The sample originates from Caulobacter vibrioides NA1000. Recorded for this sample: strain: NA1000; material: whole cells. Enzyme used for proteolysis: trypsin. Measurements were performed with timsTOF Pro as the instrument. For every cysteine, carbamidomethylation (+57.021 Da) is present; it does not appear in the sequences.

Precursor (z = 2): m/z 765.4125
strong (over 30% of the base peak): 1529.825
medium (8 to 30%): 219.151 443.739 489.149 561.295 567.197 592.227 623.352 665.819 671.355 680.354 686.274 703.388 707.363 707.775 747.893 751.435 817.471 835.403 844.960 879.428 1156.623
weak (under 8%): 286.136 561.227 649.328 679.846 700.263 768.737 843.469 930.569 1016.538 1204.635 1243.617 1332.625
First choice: AVDEGQLKKDIDAK, probability 0.90
Modified residues: none
Calculated monoisotopic mass: 1528.8097 Da
Precursor mass error: +0.5 ppm
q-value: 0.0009
Protein's organism: Caulobacter vibrioides
Neutral mass: 1528.810 Da
Order not fixed by the main ion series: A1-V2, E4-Q6, D10-K14
Matched peaks: 286.136 b(3); 561.295 y(5); 671.355 y(12)-18^2+; 680.354 y(12)^2+; 817.471 y(7); 930.569 y(8)